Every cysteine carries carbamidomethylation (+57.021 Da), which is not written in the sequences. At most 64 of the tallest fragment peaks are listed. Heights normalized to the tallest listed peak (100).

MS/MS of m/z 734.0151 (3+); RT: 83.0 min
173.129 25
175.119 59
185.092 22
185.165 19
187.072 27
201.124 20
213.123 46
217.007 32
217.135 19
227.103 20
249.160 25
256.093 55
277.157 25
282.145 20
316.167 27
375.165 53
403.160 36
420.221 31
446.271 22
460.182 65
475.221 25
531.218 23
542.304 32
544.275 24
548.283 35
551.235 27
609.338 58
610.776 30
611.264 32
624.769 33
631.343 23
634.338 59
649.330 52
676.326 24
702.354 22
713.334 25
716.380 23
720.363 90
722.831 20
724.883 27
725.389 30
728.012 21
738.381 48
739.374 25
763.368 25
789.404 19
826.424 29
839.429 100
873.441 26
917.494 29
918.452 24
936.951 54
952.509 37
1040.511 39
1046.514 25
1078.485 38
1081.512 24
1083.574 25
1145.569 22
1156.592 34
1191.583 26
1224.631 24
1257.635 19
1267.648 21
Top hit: [+27.9949]-IADPEHDHTGFLTEYVATR
Estimated probability: 0.85
Modified residues: formylation on the N-terminus
Elemental formula: C97H142N26O33
Theoretical neutral mass: 2199.0233 Da
Share of listed intensity explained: 33%
Bonds covered: 11 of 18
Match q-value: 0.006
Protein match: Mitogen-activated protein kinase 3 (Mapk3, Q63844)
Organism: Mus musculus
Labelled peaks:
- 175.119: y1
- 213.123: b2
- 420.221: y7 2+
- 446.271: y4
- 551.235: b10 2+
- 609.338: y5
- 624.769: b11 2+
- 720.363: y6-H2O
- 722.831: b13-H2O 2+
- 728.012: parent-H2O 3+
- 738.381: y6
- 839.429: y7
- 936.951: y16 2+
- 952.509: y8
- 1156.592: y10
- 1257.635: y11

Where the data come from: Sample: Mus musculus. Sample conditions: strain: C57BL/6; material: jejunum enterocytes. The protease used was trypsin. Note that fragmentation was by HCD.